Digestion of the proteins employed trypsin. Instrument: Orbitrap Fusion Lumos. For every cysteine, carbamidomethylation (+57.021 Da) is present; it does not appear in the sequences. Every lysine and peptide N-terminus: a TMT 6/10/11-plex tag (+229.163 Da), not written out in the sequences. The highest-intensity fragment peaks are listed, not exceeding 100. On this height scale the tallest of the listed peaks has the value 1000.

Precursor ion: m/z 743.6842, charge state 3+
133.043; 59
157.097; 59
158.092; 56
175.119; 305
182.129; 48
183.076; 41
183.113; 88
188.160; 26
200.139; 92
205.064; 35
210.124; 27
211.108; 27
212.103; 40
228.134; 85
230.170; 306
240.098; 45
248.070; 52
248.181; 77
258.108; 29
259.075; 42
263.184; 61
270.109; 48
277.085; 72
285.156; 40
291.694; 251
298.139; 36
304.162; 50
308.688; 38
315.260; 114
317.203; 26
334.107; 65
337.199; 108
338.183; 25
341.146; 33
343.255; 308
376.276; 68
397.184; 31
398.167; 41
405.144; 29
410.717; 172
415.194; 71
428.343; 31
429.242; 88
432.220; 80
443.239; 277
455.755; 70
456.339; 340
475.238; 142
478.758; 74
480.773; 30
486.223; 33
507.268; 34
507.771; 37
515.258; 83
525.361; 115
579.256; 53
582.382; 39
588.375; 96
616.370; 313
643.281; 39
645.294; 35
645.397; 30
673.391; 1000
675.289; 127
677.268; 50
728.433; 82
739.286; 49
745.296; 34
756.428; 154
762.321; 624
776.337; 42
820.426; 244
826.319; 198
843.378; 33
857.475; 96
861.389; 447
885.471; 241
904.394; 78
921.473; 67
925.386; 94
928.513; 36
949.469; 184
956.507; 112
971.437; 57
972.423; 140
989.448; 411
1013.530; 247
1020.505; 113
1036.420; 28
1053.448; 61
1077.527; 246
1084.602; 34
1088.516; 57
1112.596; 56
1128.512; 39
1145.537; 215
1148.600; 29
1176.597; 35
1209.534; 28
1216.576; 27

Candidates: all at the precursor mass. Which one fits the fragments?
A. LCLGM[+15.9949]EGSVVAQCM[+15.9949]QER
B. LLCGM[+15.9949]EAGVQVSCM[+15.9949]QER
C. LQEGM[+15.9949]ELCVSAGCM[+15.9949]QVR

Choice B, LLCGM[+15.9949]EAGVQVSCM[+15.9949]QER. Counting the matched b and y ions gives 10 for A, 18 for B and 2 for C.

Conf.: 99%
Peaks accounted for:
133.043 imm C(cam)
158.092 y1-NH3
175.119 y1
228.134 internal-AGV
230.170 whole tag
240.098 internal-EAG-H2O
258.108 internal-EAG
285.156 internal-GVQ
304.162 y2
315.260 a1
334.107 internal-GM[+15.9949]E
343.255 b1
405.144 internal-M[+15.9949]QE
415.194 y3-NH3
428.343 a2
432.220 y3
456.339 b2
515.258 y4-CH4SO
579.256 y4
588.375 a3
616.370 b3
645.397 a4
673.391 b4
675.289 y5-CH4SO
739.286 y5
756.428 b5-CH4SO
762.321 y6-CH4SO
820.426 b5
826.319 y6
861.389 y7-CH4SO
885.471 b6-CH4SO
921.473 a6
925.386 y7
949.469 b6
956.507 b7-CH4SO
989.448 y8-CH4SO
1013.530 b8-CH4SO
1020.505 b7
1036.420 y8-NH3
1053.448 y8
1077.527 b8
1088.516 y9-CH4SO
1112.596 b9-CH4SO
1145.537 y10-CH4SO
1148.600 a9
1176.597 b9
1209.534 y10
1216.576 y11-CH4SO